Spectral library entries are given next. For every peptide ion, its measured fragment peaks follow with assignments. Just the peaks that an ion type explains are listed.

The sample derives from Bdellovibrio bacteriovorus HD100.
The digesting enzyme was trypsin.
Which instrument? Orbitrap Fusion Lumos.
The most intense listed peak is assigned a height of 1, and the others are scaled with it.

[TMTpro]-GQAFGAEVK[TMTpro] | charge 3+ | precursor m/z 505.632
120.08 : 0.385 (imm. F)
201.09 : 0.043 (int(AE))
258.11 : 0.053 (int(GAE))
305.21 : 0.097 (intact tag)
362.24 : 0.083 (b1+)
451.32 : 1.000 (y1+)
462.30 : 0.055 (a2+)
490.29 : 0.339 (b2+)
533.34 : 0.148 (a3+)
550.39 : 0.375 (y2+)
561.33 : 0.898 (b3+)
661.42 : 0.044 (y3-H2O+)
679.43 : 0.160 (y3+)
708.40 : 0.151 (b4+)
765.42 : 0.259 (b5+)
807.49 : 0.064 (y5+)
836.45 : 0.089 (b6+)
965.50 : 0.056 (b7+)
Reliability: 99%

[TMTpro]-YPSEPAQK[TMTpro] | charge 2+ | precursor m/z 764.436
305.21 : 0.238 (intact tag)
440.28 : 0.427 (a1+)
451.32 : 0.297 (y1+)
468.28 : 1.000 (b1+)
579.38 : 0.150 (y2+)
652.37 : 0.076 (b3+)
747.47 : 0.861 (y4+)
753.41 : 0.082 (a4+)
781.40 : 0.356 (b4+)
876.51 : 0.066 (y5+)
949.50 : 0.053 (b6+)
963.55 : 0.059 (y6+)
1060.59 : 0.827 (y7+)
Reliability: 99%

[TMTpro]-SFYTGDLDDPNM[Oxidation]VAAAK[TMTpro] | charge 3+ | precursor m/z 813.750
212.10 : 0.205 (int(PN))
305.21 : 0.094 (intact tag)
344.14 : 0.051 (int(DLD))
359.14 : 0.348 (int(PNM[Oxidation]))
392.25 : 0.095 (b1+)
451.32 : 0.534 (y1+)
458.21 : 0.105 (int(PNM[Oxidation]V))
474.16 : 0.088 (int(DPNM[Oxidation]))
522.36 : 0.643 (y2+)
539.31 : 0.155 (b2+)
593.39 : 0.724 (y3+)
664.43 : 1.000 (y4+)
702.38 : 0.282 (b3+)
763.50 : 0.251 (y5+)
803.42 : 0.191 (b4+)
975.47 : 0.452 (b6+)
1088.55 : 0.126 (b7+)
1203.58 : 0.281 (b8+)
1300.59 : 0.073 (b9-H2O+)
1318.61 : 0.704 (b9+)
Reliability: 99%